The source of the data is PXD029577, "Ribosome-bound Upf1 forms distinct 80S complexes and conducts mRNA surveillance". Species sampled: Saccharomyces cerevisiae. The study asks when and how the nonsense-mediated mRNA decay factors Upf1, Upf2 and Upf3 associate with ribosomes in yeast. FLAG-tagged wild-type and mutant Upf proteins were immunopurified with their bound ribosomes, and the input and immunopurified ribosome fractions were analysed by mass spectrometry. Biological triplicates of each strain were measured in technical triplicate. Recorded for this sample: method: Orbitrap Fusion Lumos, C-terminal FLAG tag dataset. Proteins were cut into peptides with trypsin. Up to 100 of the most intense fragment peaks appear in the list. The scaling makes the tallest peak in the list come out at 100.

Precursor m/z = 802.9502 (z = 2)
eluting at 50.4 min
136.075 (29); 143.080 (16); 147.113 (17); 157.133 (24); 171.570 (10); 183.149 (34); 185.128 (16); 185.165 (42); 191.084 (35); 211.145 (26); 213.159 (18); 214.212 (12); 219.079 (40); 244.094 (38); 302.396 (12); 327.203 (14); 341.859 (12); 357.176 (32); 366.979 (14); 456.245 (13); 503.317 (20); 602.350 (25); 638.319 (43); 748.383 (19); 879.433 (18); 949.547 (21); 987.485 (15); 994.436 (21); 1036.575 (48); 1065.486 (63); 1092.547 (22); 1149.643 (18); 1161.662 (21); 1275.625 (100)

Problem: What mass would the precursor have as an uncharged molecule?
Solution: Applying (m/z − 1.00728) × 2 yields 1603.886 Da.

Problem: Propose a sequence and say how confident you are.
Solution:
* VLNEISTTMLSGLVK (prob. 0.99)

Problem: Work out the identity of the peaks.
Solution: y1 = 147.113; y5 = 503.317; y9 = 949.547; y10 = 1036.575; y11 = 1149.643; b2 = 213.159; b3 = 327.203; b4 = 456.245; a2 = 185.165; int. LNE = 357.176

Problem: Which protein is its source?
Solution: Conserved oligomeric Golgi complex subunit 8 (COG8, Q04632), residues 246 to 260.

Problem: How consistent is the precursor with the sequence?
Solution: Against the calculated m/z of 802.9500, the error is +0.2 ppm.

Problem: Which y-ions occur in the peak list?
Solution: y1, y5, y9, y10 and y11.